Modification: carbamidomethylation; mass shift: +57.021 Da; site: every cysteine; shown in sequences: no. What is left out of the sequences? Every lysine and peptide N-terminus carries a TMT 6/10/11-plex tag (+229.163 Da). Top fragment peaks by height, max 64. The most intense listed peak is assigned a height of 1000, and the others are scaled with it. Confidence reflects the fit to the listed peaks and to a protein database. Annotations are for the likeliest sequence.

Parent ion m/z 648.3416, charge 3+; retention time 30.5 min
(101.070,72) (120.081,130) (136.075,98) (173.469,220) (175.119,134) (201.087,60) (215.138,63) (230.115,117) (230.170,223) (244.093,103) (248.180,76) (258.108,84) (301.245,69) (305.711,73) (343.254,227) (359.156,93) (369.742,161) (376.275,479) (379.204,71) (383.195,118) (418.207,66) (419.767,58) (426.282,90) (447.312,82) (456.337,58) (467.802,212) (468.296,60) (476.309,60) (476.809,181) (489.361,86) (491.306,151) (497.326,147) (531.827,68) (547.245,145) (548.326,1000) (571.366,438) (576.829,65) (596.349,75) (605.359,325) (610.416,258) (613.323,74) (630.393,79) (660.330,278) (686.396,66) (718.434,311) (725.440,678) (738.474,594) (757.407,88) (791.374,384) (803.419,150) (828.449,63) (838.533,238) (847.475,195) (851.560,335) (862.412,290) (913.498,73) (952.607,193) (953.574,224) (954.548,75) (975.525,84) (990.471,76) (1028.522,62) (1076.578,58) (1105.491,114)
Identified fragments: 175.119 y1 | 418.207 y3 | 547.245 y4 | 660.330 y5 | 791.374 y6 | 862.412 y7 | 990.471 y8 | 1105.491 y9 | 343.254 b1 | 456.337 b2 | 571.366 b3 | 725.440 b5 | 838.533 b6 | 383.195 internal-LDPG | 101.070 imm. Q | 230.170 whole tag
Shortlist:
1. LLDPGLDQAMLEQDR	0.99
Mods: only the fixed ones | Elemental formula: C80[13C]4H140N21[15N]O28S | Mass error: -0.2 ppm | Explained intensity: 32% | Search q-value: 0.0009 | Protein match: Uncharacterized protein (CHLRE_09g396438v5, A0A2K3DEL6) | Location: 1314-1328 | Taxon: Chlamydomonas reinhardtii | Stretches of unproven order: P4-G5, Q13-D14

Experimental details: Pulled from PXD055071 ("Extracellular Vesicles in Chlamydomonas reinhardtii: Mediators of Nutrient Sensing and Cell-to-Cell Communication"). The sample derives from Chlamydomonas reinhardtii. Sample conditions: material: extracellular vesicles from culture medium. Cleavage enzyme: trypsin. Fragment spectra were generated by HCD and measured on Orbitrap Fusion.